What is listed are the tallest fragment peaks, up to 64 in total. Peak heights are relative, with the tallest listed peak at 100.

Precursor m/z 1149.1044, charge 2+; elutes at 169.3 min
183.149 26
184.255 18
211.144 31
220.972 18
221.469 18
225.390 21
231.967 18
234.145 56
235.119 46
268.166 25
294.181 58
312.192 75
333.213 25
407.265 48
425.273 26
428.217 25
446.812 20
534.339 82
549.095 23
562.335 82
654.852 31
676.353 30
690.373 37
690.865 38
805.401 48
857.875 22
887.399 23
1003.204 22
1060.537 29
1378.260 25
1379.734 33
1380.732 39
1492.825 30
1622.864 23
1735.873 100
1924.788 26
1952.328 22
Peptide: PLTLHPSLSTFNAIEVEDVSK
Conf.: 99%
Modifications: none
Share of listed intensity explained: 70%
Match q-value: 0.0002
Termini: one end was not made by the enzyme
Stretches of unproven order: P1-L2, P6-N12, V16-D18, S20-K21
Marked peaks:
ion	m/z
y2+	234.145
y3+	333.213
y6+	676.353
y7+	805.401
y16+	1735.873
b2+	211.144
b3+	312.192
b4+	425.273
b5+	562.335
b12++	654.852
b13+	1379.734
b13++	690.373
b14+	1492.825
b3-H2O+	294.181
b4-H2O+	407.265
a2+	183.149
a5+	534.339
internal-HP	235.119
internal-NAIE	428.217
b13+ 13C	1380.732

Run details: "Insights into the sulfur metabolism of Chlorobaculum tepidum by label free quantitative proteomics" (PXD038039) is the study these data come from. Taxonomy: Chlorobaculum tepidum TLS. Sample details: material: whole cell lysate; time: 40 hours post incubation. enzyme=trypsin. The peptide ions were fragmented by HCD.